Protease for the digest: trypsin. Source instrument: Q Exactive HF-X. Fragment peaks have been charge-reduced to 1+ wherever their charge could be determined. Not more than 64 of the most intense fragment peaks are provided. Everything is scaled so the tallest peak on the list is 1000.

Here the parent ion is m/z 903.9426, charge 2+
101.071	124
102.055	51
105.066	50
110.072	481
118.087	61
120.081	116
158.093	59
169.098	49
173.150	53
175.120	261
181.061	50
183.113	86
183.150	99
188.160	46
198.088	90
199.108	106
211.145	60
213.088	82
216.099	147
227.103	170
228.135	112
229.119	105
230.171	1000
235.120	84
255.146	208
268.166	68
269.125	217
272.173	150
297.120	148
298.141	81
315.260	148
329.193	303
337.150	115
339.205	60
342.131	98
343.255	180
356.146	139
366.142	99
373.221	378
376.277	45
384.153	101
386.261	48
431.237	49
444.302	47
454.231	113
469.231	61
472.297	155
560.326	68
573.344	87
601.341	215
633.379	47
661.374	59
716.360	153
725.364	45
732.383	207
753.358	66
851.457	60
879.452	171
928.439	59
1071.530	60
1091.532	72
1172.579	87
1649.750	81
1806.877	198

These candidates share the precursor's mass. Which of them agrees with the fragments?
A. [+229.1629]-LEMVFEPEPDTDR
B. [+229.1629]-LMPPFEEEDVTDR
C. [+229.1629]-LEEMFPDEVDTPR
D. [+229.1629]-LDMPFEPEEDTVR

Candidate C, [+229.1629]-LEEMFPDEVDTPR.

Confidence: 0.99
Fragment ions:
102.055,imm. E
120.081,imm. F
158.093,y(1)-NH3
175.120,y(1)
230.171,cleaved tag
255.146,y(2)-NH3
272.173,y(2)
315.260,a(1)
342.131,int. PDE
343.255,b(1)
373.221,y(3)
444.302,a(2)
472.297,b(2)
573.344,a(3)
601.341,b(3)
716.360,y(6)
732.383,b(4)
851.457,a(5)
879.452,b(5)
928.439,y(8)
1091.532,b(7)
1806.877,p